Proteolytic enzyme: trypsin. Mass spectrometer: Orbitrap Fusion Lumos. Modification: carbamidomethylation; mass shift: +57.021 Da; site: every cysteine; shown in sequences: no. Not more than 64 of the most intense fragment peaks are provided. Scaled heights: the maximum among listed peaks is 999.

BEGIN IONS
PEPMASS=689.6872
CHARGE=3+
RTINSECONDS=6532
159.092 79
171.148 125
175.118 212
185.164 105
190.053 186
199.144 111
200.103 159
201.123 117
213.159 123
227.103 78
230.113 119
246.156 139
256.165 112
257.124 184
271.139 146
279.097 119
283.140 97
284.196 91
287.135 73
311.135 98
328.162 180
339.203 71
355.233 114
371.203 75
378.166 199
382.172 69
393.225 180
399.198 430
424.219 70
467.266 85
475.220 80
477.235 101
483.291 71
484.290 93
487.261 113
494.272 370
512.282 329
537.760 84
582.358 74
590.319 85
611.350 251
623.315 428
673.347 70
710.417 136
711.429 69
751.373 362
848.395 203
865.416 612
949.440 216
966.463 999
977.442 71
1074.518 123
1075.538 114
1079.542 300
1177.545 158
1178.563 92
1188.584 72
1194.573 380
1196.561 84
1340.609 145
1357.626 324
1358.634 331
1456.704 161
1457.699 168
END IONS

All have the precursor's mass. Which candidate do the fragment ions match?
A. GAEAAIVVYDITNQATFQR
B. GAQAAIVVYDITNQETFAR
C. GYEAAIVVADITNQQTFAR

Answer: B

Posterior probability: 99%
Peak labels: 171.148 internal VV-CO; 175.118 y1; 185.164 internal IV-CO; 199.144 internal VV; 200.103 internal AQ; 213.159 internal IV; 246.156 y2; 256.165 internal AAI; 257.124 b3; 271.139 internal AQA; 279.097 internal YD; 284.196 internal AIV; 311.135 b4-NH3; 328.162 b4; 355.233 internal AAIV; 371.203 a5; 378.166 internal VYD; 382.172 b5-NH3; 393.225 y3; 399.198 b5; 475.220 y8-NH3^2; 477.235 internal VVYD; 484.290 a6; 494.272 y4; 512.282 b6; 611.350 b7; 623.315 y5; 710.417 b8; 751.373 y6; 848.395 y7-NH3; 865.416 y7; 949.440 y8-NH3; 966.463 y8; 1079.542 y9; 1177.545 y10-NH3; 1194.573 y10; 1340.609 y11-NH3; 1357.626 y11; 1358.634 y11 isotope; 1456.704 y12; 1457.699 y12 isotope